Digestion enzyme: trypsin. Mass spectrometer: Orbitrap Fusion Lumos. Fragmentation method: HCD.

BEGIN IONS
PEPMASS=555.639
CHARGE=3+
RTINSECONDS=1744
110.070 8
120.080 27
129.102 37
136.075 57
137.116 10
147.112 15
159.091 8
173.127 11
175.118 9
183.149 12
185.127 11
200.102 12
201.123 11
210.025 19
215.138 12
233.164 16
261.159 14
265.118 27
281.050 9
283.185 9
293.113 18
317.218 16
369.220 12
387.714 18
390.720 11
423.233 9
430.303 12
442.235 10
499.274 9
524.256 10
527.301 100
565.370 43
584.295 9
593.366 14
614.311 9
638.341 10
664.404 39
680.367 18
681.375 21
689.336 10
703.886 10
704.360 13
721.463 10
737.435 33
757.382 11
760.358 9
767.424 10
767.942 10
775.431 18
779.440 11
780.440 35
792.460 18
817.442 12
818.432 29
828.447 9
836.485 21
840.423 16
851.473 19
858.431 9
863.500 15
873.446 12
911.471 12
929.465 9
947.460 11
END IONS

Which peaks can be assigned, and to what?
{"147.112": "y1", "317.218": "y3", "430.303": "y4", "593.366": "y5", "664.404": "y6", "792.460": "y7", "863.500": "y8", "767.424": "y14++", "689.336": "b6", "873.446": "b8", "129.102": "y1-H2O", "775.431": "y7-NH3", "136.075": "imm(Y)"}

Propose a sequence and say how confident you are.
MKDKGEIAQAYIGLK
Reliability: 0.99
Next best: none in contention

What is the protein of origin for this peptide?
Unconventional myosin-Va (MYO5A, Q9Y4I1), residues 1302 to 1316.

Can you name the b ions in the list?
b6 and b8.

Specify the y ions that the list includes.
y1, y3, y4, y5, y6, y7, y8 and y14.

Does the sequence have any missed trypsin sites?
2, namely after K2 and K4.